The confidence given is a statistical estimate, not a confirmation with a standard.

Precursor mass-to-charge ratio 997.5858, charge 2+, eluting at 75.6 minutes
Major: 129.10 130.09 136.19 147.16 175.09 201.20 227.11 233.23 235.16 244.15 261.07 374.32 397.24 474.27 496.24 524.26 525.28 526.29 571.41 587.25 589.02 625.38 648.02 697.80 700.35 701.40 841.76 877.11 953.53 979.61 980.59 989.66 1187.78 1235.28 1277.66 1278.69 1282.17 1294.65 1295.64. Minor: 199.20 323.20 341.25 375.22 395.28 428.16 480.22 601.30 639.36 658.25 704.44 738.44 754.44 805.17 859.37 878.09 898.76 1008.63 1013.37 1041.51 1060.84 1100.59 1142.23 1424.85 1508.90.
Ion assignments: y1 at 175.09, a2 at 233.23, b2 at 261.07, b3 at 374.32, y4 at 474.27, y5 at 571.41, b5 at 601.30, y12 2+ at 648.02, b6 at 700.35, y14 2+ at 754.44, b9 at 953.53, y9 at 1041.51, y12-NH3 at 1277.66, y12-NH3 isotope at 1278.69, y12 at 1294.65, y12 isotope at 1295.64
Peptide candidates:
  FLILNVPGVAENRPSVLR, probability 99%
PTMs: none
Monoisotopic mass: 1993.1473 Da
Mass error: +4.9 ppm
Intensity explained: 30%
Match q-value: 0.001
Residues whose order the peaks leave open: F1-L2, P7-V9, A10-R13, S15-L17

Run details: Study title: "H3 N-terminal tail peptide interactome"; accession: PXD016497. The sample derives from Xenopus laevis. Digest: trypsin. Spectra from Orbitrap Fusion, fragmentation method HCD. Expect fragment mass errors of up to 0.5 m/z.